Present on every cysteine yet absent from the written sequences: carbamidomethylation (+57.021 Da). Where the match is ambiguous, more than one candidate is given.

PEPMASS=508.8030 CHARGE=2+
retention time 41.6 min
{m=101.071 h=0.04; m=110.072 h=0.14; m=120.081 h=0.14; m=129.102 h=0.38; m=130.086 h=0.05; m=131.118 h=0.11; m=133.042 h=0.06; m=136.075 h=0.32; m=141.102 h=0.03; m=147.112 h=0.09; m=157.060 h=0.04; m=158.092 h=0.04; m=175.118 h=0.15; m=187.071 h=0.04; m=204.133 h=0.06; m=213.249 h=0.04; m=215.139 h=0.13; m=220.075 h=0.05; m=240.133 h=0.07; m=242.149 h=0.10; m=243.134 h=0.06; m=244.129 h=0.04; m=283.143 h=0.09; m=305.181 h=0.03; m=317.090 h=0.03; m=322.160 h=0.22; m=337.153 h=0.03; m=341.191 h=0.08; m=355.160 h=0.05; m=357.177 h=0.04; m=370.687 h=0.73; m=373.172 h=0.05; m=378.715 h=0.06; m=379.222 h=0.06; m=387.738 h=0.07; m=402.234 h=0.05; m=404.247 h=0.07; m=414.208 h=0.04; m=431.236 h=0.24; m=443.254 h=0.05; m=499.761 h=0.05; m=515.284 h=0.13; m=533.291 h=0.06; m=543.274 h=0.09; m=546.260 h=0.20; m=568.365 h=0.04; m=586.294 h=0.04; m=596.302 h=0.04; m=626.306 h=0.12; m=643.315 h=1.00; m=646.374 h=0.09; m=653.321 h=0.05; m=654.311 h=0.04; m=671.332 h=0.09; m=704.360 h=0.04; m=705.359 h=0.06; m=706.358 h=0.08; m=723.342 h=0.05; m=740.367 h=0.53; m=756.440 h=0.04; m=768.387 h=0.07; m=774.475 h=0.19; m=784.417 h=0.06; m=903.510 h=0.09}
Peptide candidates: {"IEKLEVGTK": 0.99}
Intensity explained: 21%
Bonds covered: 7 of 8
Protein match: Platelet endothelial cell adhesion molecule (Pecam1, Q08481)
Stretches of unproven order: G7-T8
Peaks accounted for: {"y1-H2O": 129.102, "y7": 774.475, "y5-H2O": 515.284, "a2": 215.139, "y6": 646.374, "y1": 147.112, "y8": 903.510, "y7 2+": 387.738, "y4": 404.247, "y5": 533.291, "y7-NH3 2+": 379.222, "b2": 243.134, "y1-NH3": 130.086, "y8-H2O 2+": 443.254, "y3": 305.181}

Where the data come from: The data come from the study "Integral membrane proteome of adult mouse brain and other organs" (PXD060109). Taxonomy: Mus musculus. Protein digestion was performed with trypsin.